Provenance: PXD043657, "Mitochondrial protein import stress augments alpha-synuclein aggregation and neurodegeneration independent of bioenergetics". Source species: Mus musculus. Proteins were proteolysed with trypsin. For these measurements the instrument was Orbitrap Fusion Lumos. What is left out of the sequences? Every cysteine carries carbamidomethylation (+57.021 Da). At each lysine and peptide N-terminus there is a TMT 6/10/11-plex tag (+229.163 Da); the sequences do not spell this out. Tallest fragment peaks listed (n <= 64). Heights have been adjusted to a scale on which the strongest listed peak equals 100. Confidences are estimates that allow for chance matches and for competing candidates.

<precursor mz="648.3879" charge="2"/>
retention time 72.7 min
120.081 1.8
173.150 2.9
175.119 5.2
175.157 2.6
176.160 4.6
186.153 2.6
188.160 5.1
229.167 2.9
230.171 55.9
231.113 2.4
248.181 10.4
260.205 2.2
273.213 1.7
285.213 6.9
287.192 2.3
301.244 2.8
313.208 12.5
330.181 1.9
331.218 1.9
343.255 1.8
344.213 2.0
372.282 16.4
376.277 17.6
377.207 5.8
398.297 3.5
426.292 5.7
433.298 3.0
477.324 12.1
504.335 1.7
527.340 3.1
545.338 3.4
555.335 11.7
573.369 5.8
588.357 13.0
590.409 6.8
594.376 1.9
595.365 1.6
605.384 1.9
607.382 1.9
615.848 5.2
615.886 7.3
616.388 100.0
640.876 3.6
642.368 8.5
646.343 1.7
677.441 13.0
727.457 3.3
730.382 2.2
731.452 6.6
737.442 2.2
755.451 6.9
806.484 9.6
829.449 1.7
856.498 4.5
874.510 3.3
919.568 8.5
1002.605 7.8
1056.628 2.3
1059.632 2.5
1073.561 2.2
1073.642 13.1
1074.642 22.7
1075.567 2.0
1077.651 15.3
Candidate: M(+15.99)IESLTK
How sure: 0.90
Calculated monoisotopic mass: 1294.7572 Da; Precursor mass error: +3.1 ppm; Intensity explained: 53%; Backbone bonds with an ion: 6 of 6; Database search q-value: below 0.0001; Source protein: RuvB-like 2 (Ruvbl2, Q9WTM5); Organism: Mus musculus; Precursor neutral mass: 1294.761 Da; Residues the ladder does not order: none
Peak assignments: 230.171 whole tag; 376.277 y1; 377.207 b1; 426.292 b2-64; 477.324 y2; 555.335 b3-64; 590.409 y3; 616.388 precursor-64^2+; 642.368 b4-64; 677.441 y4; 755.451 b5-64; 806.484 y5; 856.498 b6-64; 919.568 y6